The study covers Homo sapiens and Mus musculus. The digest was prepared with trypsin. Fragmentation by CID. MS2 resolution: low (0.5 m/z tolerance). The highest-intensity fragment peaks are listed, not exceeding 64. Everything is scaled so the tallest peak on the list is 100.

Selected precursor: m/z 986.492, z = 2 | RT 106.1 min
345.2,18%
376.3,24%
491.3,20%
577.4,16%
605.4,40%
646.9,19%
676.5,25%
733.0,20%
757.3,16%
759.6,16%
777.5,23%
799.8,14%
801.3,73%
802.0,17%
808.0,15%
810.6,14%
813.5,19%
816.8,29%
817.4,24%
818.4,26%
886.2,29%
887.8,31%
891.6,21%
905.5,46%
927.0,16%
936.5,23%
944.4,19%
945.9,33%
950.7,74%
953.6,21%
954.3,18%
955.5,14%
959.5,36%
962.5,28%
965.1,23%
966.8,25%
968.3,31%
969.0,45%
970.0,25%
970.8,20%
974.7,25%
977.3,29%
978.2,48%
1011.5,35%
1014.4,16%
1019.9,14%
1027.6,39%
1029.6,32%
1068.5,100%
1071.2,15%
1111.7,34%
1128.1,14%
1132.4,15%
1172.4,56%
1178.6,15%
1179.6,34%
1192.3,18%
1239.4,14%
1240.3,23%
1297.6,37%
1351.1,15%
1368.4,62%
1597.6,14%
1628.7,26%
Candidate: [+229.1629]-M[+15.9949]VNAAVNTYSAAQSGSR (strong)
Modified residues: a TMT 6/10/11-plex tag on the N-terminus and oxidation on M1 | Molecular formula: C78[13C]4H135N24[15N]O29S | Calculated mass: 1970.9683 Da | Share of listed intensity explained: 9% | Observed mass: 1970.969 Da | Order not fixed by the main ion series: M1-N7, T8-S10, A12-R17
Identified fragments: [(605.4, "y6"), (676.5, "y7"), (1027.6, "y10"), (813.5, "b6-18"), (1029.6, "b8-17")]